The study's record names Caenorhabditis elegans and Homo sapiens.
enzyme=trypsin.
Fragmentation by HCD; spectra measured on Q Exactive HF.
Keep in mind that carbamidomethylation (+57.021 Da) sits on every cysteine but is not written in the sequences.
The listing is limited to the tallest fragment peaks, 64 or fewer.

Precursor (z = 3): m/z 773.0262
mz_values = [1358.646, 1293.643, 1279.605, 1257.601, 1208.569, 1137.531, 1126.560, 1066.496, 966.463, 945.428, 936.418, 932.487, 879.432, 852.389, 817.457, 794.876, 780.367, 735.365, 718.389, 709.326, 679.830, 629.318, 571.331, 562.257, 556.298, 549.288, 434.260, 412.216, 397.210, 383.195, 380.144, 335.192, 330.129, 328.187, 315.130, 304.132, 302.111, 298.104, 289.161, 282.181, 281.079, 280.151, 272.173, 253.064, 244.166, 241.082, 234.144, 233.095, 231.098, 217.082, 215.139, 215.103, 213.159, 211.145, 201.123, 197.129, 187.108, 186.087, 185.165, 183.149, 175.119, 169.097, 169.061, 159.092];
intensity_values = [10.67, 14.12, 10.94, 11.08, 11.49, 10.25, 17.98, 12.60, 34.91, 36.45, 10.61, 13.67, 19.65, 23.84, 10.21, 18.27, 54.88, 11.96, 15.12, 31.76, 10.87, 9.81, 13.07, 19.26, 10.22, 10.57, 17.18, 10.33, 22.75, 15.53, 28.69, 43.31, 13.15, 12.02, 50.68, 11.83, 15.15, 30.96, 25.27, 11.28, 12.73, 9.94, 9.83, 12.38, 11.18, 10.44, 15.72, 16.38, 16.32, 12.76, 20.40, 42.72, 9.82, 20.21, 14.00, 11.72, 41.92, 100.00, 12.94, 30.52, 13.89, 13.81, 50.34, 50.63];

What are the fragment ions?
234.14 → y2 +SK
335.19 → y3 +T
434.26 → y4 +V
718.39 → y6 +FH
817.46 → y7 +V
932.49 → y8 +D
1126.56 → y10 +GH
1257.60 → y11 +M
1358.65 → y12 +T
679.83 → y12^2
794.88 → y14^2 +TE
852.39 → y15^2 +D
945.43 → y16^2 +W
1066.50 → y18^2 +EL
186.09 → b2 +GQ
315.13 → b3 +E
936.42 → y16-H2O^2
169.06 → b2-NH3
298.10 → b3-NH3
187.11 → internal-DV-CO
201.12 → internal-VT
215.10 → internal-DV
217.08 → internal-DT
231.10 → internal-TE
233.10 → internal-TM
302.11 → internal-WD

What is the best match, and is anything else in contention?
GQELWDTETMGHDVFHVTSK
Estimated confidence: very strong